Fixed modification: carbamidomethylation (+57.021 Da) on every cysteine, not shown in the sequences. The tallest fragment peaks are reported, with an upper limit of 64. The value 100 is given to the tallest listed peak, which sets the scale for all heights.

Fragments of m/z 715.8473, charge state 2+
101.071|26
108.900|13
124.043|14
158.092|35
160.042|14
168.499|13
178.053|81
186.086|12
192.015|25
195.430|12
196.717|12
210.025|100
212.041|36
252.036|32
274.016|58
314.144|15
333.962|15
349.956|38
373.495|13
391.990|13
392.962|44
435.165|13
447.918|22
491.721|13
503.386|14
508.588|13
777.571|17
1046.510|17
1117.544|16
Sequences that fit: {"NAQANSEIAENAAK": "tentative, 60%", "other": "tentative, 40%"}
Matched peaks: 1046.510 is y10; 1117.544 is y11; 186.086 is b2; 314.144 is b3; 158.092 is a2; 101.071 is Q immonium

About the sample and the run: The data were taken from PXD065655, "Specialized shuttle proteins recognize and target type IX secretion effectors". The sample was prepared from Flavobacterium johnsoniae. Sample conditions: strain: CJ1827 (streptomycin-resistant derivative of ATCC 17061); material: cell lysate; medium: Casitone Yeast Extract (CYE); extract: anti-GFP co-immunoprecipitation after DSSO cross-linking. Peptides were generated by digestion with trypsin. Mass spectrometer used: Q Exactive Plus. Note that fragments of known charge are reported as if singly charged.